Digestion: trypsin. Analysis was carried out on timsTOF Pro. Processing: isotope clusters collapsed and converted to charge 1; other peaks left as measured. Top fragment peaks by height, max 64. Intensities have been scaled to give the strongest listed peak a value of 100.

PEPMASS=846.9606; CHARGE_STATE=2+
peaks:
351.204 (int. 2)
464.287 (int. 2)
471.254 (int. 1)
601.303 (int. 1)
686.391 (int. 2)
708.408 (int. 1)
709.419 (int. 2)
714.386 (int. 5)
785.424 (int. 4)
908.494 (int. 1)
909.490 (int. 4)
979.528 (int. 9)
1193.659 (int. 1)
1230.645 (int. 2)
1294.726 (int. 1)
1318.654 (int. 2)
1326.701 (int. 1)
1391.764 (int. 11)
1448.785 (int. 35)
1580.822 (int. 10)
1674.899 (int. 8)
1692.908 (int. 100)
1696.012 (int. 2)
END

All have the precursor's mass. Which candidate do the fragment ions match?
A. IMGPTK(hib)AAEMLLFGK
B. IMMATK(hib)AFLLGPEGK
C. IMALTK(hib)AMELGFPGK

A, i.e. IMGPTK(hib)AAEMLLFGK. The b and y ions that match come to 11 for A, 1 for B and 1 for C.

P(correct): 90%
Peaks accounted for:
ion	m/z
p	1692.908
y13	1448.785
y12	1391.764
y9	979.528
b6	714.386
b7	785.424
y4	464.287
y3	351.204
a6	686.391
y10	1193.659
y6	708.408
y8	908.494
y11	1294.726